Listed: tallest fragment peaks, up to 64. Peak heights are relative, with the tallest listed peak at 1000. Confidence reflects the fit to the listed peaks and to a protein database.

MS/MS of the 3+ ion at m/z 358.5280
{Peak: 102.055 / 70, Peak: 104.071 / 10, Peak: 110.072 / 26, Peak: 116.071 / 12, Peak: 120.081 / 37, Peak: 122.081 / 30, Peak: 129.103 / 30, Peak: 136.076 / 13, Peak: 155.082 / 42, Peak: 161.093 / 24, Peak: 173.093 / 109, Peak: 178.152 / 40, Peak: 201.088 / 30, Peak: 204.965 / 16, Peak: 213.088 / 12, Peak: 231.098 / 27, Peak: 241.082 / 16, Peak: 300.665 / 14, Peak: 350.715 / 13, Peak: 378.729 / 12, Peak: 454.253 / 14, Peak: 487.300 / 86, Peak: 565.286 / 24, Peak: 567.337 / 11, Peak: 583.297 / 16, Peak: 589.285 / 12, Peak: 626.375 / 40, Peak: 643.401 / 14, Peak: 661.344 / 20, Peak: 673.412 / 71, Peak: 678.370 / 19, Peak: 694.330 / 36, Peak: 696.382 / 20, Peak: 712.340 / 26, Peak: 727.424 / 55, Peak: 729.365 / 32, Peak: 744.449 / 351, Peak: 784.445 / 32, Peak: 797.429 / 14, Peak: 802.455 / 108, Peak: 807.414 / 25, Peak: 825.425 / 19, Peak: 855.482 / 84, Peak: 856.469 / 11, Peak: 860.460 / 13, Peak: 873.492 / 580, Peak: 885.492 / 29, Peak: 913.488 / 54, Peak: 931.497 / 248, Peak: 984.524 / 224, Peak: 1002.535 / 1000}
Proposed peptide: AEETRGRLAA [99%]
Modifications: none | Chemical formula: C43H76N16O16 | Precursor mass error: -0.3 ppm | Explained intensity: 72% | Cleavages seen: 7 of 9 | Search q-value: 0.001 | Protein: Myosin-14 (MYH14, Q7Z406) | Position in protein: 923-932 | Taxon: Homo sapiens | Order not fixed by the main ion series: G6-L8
Peak assignments: 161.09 y2, 487.30 y5, 643.40 y6, 744.45 y7, 873.49 y8, 1002.54 y9, 201.09 b2, 913.49 b8, 984.52 b9, 626.38 y6-NH3, 727.42 y7-NH3, 855.48 y8-H2O, 856.47 y8-NH3, 173.09 a2, 885.49 a8, 213.09 internal-ET-H2O, 231.10 internal-ET, 102.06 immonium E

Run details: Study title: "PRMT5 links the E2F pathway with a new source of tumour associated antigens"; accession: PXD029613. Taxon: Homo sapiens. The sample: strain: HCT116; material: colon cancer cells. The workflow contained no protease digestion step. Mass spectrometer: Orbitrap Fusion Lumos.